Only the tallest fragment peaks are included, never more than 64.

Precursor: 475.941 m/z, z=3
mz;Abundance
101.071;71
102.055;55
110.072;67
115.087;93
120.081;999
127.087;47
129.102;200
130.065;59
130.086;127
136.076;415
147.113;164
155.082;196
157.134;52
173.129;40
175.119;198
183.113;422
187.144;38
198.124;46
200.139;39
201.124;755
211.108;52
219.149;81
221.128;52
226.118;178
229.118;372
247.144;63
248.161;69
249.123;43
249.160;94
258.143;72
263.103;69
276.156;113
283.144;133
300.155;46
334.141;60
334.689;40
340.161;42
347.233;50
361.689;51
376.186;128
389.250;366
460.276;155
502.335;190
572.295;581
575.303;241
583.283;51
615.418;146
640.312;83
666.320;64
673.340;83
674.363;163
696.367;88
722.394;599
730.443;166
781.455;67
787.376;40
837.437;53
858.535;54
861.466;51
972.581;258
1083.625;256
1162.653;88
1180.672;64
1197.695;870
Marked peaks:
- 175.119: y1 +R
- 389.250: y3 +TI
- 502.335: y4 +L
- 615.418: y5 +L
- 730.443: y6 +D
- 858.535: y7 +K
- 972.581: y8 +N
- 1197.695: y10 +PQ
- 229.118: b2 +LD
- 696.367: b6
- 1083.625: y9-17
- 1180.672: y10-17
- 211.108: b2-18
- 201.124: a2
- 340.161: int. PQN
- 583.283: int. PQNKD
- 101.071: imm(Q)
Best match: LDPQNKDLLTIR [confident]
Monoisotopic mass: 1424.7987 Da | Matched intensity: 37% | Bond coverage: 8 of 11 | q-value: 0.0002 | Source protein: Ankyrin repeat protein (Tb11.02.2520, Q385S7) | Protein positions: 374-385 | Species: Trypanosoma brucei | Residues whose order the peaks leave open: L1-D2, P3-Q4, T10-I11

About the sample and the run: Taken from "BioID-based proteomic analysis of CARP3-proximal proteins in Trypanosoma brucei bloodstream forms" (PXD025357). The sample derives from Trypanosoma brucei. Experimental condition: material: cells; time: bloodstream form. The protein sample was treated with trypsin for digestion. Instrument for these spectra: Q Exactive. These are deconvoluted peaks, so an ion of higher charge, the precursor included, can appear at its 1+ m/z.